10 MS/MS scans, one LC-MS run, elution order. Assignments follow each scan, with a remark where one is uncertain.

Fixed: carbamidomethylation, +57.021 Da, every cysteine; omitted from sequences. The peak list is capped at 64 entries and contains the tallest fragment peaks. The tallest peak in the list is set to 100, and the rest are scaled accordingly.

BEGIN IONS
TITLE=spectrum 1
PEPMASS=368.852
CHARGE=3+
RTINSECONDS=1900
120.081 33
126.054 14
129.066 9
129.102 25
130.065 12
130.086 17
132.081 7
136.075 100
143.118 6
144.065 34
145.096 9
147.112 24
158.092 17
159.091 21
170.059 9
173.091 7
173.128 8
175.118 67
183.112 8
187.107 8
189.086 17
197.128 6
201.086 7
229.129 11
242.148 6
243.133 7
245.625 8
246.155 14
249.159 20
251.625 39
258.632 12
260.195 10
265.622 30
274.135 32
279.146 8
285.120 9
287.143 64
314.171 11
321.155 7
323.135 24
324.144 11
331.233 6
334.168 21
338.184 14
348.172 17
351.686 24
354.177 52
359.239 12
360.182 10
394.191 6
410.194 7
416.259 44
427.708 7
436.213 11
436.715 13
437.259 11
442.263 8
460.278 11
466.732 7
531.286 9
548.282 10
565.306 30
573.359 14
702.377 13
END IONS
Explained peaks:
ion	m/z
y1 +R	175.118
y2 +A	246.155
y3 +L	359.239
y4 +G	416.259
y5++ +D[+37.9469]	285.120
y7++ +IH	410.194
y8++ +L	466.732
b2 +TA	173.091
y1-NH3	158.092
y2-NH3	229.129
a2	145.096
Match: TALIHDGLAR with a calcium ion in place of two protons (+37.947 Da) (unlocalised)
Posterior probability: 90%
Competing matches: nothing close
Observed mass: 1103.534 Da

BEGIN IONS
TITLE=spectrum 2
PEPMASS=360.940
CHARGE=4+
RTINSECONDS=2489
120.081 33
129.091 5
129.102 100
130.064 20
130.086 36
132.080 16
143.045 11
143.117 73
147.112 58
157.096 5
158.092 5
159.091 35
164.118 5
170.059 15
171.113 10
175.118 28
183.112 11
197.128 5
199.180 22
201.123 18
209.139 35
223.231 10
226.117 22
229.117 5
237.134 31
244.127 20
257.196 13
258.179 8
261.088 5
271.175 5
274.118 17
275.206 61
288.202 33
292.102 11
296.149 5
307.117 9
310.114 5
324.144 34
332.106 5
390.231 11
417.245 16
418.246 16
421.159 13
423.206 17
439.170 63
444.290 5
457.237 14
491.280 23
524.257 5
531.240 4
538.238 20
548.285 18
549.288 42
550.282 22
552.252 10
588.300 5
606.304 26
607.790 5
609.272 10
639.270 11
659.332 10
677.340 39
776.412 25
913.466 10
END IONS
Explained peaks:
ion	m/z
y1 +K	147.112
y2 +K	275.206
y3 +D	390.231
y4 +T	491.280
y5 +N[+0.9840]	606.304
y6 +A	677.340
y7 +V	776.412
y8 +H	913.466
y8++	457.237
y9++ +W	550.282
y10++ +D	607.790
y1-H2O	129.102
y1-NH3	130.086
y2-H2O	257.196
y2-NH3	258.179
y4-H2O++	237.134
y5-H2O	588.300
y6-H2O	659.332
a2	199.180
N[+0.9840]TD internal	332.106
DWH internal	439.170
DWHV internal	538.238
LDWH internal	552.252
W immonium	159.091
Match: ILDWHVAN[+0.9840]TDKK
Posterior probability: 99%
Competing matches: nothing close
Mods: deamidation on N8 | Formula: C65H101N17O20 | Explained intensity: 51% | Backbone bonds with an ion: 10 of 11 | Observed mass: 1439.731 Da

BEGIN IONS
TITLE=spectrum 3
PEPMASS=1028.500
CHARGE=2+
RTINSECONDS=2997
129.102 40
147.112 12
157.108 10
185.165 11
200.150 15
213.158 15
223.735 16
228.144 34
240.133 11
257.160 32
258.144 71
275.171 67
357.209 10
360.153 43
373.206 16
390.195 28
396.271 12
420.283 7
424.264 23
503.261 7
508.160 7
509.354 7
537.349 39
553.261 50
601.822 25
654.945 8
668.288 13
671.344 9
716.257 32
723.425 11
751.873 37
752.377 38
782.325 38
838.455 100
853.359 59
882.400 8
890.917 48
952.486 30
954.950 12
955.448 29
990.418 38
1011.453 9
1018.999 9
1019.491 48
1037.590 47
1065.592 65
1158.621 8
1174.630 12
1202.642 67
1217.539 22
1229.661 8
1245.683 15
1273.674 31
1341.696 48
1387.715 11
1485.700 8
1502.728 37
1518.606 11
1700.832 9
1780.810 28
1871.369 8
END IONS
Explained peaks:
ion	m/z
y1 +K	147.112
y2 +Q	275.171
y3 +D	390.195
y4 +Y	553.261
y5 +D	668.288
y6 +N	782.325
y7 +A	853.359
y8 +H	990.418
y10 +NI	1217.539
b2 +RA	228.144
b4 +PV	424.264
b5 +I	537.349
b6 +W	723.425
b7 +D	838.455
b8 +N	952.486
b9 +I	1065.592
b10 +H	1202.642
b10++	601.822
b11 +A	1273.674
b12 +N	1387.715
b13 +D	1502.728
b13++	751.873
b15 +YD	1780.810
b15++	890.917
b16++ +Q	954.950
y1-H2O	129.102
y2-H2O	257.160
y2-NH3	258.144
b13-NH3	1485.700
b15-NH3++	882.400
a2	200.150
a4	396.271
a5	509.354
a9	1037.590
a11	1245.683
parent-H2O++	1018.999
parent-NH3++	1019.491
VI-CO internal	185.165
VI internal	213.158
b13++ M+1	752.377
b16++ M+1	955.448
Match: RAPVIWDNIHANDYDQK selected as M+1
Posterior probability: 99%
Competing matches: nothing close
Mods: none | Formula: C91H135N27O28 | Explained intensity: 82% | Backbone bonds with an ion: 14 of 16 | Observed mass: 2054.985 Da (M+1 peak)

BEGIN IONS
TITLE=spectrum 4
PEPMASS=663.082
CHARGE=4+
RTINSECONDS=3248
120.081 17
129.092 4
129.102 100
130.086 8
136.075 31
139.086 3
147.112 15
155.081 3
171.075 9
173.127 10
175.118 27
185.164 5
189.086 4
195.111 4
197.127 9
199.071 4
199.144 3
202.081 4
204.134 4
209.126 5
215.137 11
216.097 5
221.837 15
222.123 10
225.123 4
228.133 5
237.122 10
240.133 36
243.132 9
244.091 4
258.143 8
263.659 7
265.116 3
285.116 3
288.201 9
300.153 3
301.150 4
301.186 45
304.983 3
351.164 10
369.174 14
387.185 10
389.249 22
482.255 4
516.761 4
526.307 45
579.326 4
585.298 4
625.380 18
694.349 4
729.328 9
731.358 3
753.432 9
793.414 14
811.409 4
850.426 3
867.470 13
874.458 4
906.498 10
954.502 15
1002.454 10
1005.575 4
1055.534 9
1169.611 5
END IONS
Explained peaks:
ion	m/z
y1 +R	175.118
y2 +L	288.201
y3 +T	389.249
y4 +H	526.307
y4++	263.659
y5 +V	625.380
y5+++	209.126
y6 +Q	753.432
y7 +N	867.470
y8 +S	954.502
y9 +T	1055.534
y10 +N	1169.611
y10++	585.298
y12++ +YE	731.358
b2 +EK	258.143
b3 +E	387.185
b2-H2O	240.133
b3-H2O	369.174
b4-H2O	482.255
b7-H2O	811.409
TS-H2O internal	171.075
TS internal	189.086
TL-H2O internal	197.127
SN internal	202.081
TL internal	215.137
NT internal	216.097
EL-H2O internal	225.123
QV internal	228.133
TY-CO internal	237.122
EL internal	243.132
EN internal	244.091
TY internal	265.116
Y immonium	136.075
Match: EKELESIKETYENTSNQVHTLR selected as M+1
Posterior probability: 99%
Competing matches: nothing close
Mods: none | Formula: C112H182N32O42 | Explained intensity: 53% | Backbone bonds with an ion: 13 of 21 | Observed mass: 2648.299 Da (M+1 peak)

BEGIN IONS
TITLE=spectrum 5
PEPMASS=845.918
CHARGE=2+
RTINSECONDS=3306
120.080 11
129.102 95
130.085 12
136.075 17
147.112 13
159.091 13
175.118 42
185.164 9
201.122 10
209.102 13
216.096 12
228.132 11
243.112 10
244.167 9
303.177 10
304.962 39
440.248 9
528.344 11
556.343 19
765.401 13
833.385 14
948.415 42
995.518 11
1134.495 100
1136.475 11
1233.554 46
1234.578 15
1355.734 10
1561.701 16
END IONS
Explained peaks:
ion	m/z
y1 +R	175.118
y7	833.385
y8 +D	948.415
y9 +W	1134.495
y10 +V	1233.554
b5	556.343
b4-NH3	440.248
a5	528.344
TN internal	216.096
NL internal	228.132
W immonium	159.091
Match: KTNLVWDEASGQWR selected as M+1
Posterior probability: 90%
Competing matches: nothing close
Mods: none | Formula: C75H112N22O23 | Explained intensity: 50% | Backbone bonds with an ion: 5 of 13 | Observed mass: 1689.821 Da (M+1 peak)

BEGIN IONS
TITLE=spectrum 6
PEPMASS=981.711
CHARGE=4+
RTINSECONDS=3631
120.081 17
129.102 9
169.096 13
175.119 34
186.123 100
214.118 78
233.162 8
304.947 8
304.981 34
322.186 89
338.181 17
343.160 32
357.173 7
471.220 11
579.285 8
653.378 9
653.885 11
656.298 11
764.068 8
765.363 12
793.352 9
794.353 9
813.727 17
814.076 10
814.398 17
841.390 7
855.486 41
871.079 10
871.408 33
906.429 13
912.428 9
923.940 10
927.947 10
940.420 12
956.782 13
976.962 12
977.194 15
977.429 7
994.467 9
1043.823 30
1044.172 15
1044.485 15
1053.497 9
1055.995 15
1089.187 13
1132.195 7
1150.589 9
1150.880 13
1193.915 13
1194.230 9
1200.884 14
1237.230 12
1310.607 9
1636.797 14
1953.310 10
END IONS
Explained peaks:
ion	m/z
y1 +R	175.119
y2 +F	322.186
y4 +QE	579.285
y7 +PTE	906.429
y17++	1055.995
y20+++ +ATR	813.727
y22+++ +GD	871.079
y25+++ +AAD	956.782
y26+++ +L	994.467
y28+++ +HF	1089.187
y30+++ +GQ	1150.880
b2 +NV	214.118
b3 +E	343.160
b4 +Q	471.220
b6 +GQ	656.298
b7 +H	793.352
b8 +F	940.420
b9 +L	1053.497
b12 +AAD	1310.607
a2	186.123
a7	765.363
a8	912.428
VEQ internal	357.173
F immonium	120.081
b7 M+1	794.353
y22+++ M+1	871.408
Match: NVEQGQHFLAADGDATRPNSSWTFTQRPTEQEFR selected as M+3
Posterior probability: 90%
Competing matches: nothing close
Mods: none | Formula: C169H250N52O57 | Explained intensity: 60% | Backbone bonds with an ion: 14 of 33 | Observed mass: 3922.815 Da (M+3 peak)

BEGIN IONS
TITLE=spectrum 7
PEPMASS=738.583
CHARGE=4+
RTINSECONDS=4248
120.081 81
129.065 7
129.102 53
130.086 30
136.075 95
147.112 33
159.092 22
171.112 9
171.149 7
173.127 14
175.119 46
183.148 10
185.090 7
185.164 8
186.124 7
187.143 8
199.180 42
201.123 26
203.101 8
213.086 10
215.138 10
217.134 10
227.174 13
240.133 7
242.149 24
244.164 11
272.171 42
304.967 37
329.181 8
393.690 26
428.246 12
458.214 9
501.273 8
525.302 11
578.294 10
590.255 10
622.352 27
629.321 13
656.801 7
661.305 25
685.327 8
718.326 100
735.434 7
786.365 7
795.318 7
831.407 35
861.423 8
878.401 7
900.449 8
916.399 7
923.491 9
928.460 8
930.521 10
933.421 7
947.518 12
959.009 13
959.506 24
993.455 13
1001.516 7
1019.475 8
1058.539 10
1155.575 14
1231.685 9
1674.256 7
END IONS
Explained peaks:
ion	m/z
y1 +R	175.119
y2 +P	272.171
y4 +TQ	501.273
y5 +C	661.305
y6 +G	718.326
y7 +I	831.407
y9 +GM	1019.475
b2 +TT	203.101
b2-H2O	185.090
b11-H2O++	656.801
b12-H2O++	685.327
Y immonium	136.075
Match: TTQLTQYLHEDGYTDYGMIGCTQPR selected as M+3
Posterior probability: 90%
Competing matches: nothing close
Mods: only the fixed ones | Formula: C126H190N34O44S2 | Explained intensity: 33% | Backbone bonds with an ion: 8 of 24 | Observed mass: 2950.303 Da (M+3 peak)

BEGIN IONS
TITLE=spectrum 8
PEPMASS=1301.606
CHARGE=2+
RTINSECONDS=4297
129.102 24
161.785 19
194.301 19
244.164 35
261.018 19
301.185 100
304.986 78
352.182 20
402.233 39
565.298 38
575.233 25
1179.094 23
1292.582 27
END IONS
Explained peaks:
ion	m/z
y2 +PK	244.164
y3 +G	301.185
y4 +T	402.233
y5 +Y	565.298
b5	575.233
y1-H2O	129.102
Match: STDRDWETASAASSLASVAEYTGPK selected as M+2
Posterior probability: 60%
Competing matches: another sequence or form [40%]
Observed mass: 2601.197 Da (M+2 peak)

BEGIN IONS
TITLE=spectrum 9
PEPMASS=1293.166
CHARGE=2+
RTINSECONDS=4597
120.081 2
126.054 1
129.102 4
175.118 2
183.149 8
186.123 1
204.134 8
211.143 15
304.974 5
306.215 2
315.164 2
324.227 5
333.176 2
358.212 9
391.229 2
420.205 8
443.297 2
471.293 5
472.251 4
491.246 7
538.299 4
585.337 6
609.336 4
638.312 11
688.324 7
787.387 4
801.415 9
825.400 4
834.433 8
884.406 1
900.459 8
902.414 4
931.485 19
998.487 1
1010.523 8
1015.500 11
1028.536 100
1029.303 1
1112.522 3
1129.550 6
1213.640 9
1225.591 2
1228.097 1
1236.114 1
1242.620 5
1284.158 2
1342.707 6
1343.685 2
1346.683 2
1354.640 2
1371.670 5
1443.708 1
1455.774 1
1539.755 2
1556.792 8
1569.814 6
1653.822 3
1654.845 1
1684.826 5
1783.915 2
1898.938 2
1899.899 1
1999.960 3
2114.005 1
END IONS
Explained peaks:
ion	m/z
y2 +GK	204.134
y3 +E	333.176
y4 +S	420.205
y5 +A	491.246
y6 +F	638.312
y8 +PV	834.433
y9 +P	931.485
y10 +P	1028.536
y12 +GK	1213.640
y13 +E	1342.707
y14 +L	1455.774
y15 +N	1569.814
y16 +D	1684.826
y17 +V	1783.915
y18 +D	1898.938
y19 +T	1999.960
y20 +N	2114.005
y23++ +PLF	1236.114
b2 +IP	211.143
b3 +L	324.227
b4 +F	471.293
b5 +N	585.337
b7 +TD	801.415
b9 +VD	1015.500
b10 +N	1129.550
b11 +L	1242.620
b12 +E	1371.670
b14 +GK	1556.792
b15 +P	1653.822
y1-H2O	129.102
y2-H2O	186.123
y3-H2O	315.164
y10-H2O	1010.523
b3-H2O	306.215
b9-NH3	998.487
b10-NH3	1112.522
b11-NH3	1225.591
b12-NH3	1354.640
b14-NH3	1539.755
a2	183.149
a4	443.297
a12	1343.685
parent-NH3++	1284.158
PLF internal	358.212
PPPV internal	391.229
PLFN internal	472.251
PPPVF internal	538.299
PPPVFA internal	609.336
PLFNTD internal	688.324
F immonium	120.081
Match: IPLFNTDVDNLEGKPPPVFASEGK selected as M+1
Posterior probability: 99%
Competing matches: nothing close
Mods: none | Formula: C118H182N28O37 | Explained intensity: 90% | Backbone bonds with an ion: 20 of 23 | Observed mass: 2584.317 Da (M+1 peak)

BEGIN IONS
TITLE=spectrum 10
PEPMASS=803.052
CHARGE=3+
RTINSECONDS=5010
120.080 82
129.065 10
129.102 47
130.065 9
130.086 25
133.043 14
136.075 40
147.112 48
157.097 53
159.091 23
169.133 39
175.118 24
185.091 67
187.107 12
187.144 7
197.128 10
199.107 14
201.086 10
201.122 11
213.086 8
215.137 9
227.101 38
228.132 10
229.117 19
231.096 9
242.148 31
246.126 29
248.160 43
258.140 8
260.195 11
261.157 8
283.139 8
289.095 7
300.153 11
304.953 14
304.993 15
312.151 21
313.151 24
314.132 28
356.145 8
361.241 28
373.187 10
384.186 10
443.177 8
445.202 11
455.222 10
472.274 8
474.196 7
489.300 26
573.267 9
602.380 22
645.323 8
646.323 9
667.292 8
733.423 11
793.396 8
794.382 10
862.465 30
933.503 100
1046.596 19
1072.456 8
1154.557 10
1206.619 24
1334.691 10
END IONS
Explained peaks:
ion	m/z
y1 +K	147.112
y2 +T	248.160
y3 +I	361.241
y4 +Q	489.300
y5 +L	602.380
y6 +M	733.423
y7 +E	862.465
y8 +A	933.503
y9 +I	1046.596
y10 +C	1206.619
y11 +Q	1334.691
b2 +SP	185.091
b3 +E	314.132
b4 +E	443.177
y1-H2O	129.102
y1-NH3	130.086
y4-NH3	472.274
a2	157.097
TL-CO internal	187.144
TL-H2O internal	197.128
PE-CO internal	199.107
AE internal	201.086
TL internal	215.137
PE internal	227.101
LQ internal	242.148
QC internal	289.095
PEE internal	356.145
MLQ internal	373.187
CIAE internal	474.196
C(cam) immonium	133.043
Match: SPEEDGKDTLQCIAEMLQITK selected as M+1
Posterior probability: 99%
Competing matches: nothing close
Mods: only the fixed ones | Formula: C100H168N26O38S2 | Explained intensity: 58% | Backbone bonds with an ion: 14 of 20 | Observed mass: 2406.134 Da (M+1 peak)

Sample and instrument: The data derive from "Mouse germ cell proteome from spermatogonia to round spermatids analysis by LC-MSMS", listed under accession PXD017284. Sampled organism(s): Mus musculus. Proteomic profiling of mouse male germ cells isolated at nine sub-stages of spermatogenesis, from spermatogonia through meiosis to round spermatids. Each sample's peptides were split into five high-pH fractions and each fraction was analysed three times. Experimental condition: material: male germ cells; fraction: fraction 2. Enzyme used for proteolysis: trypsin. How were the spectra acquired? On Q Exactive HF, using HCD.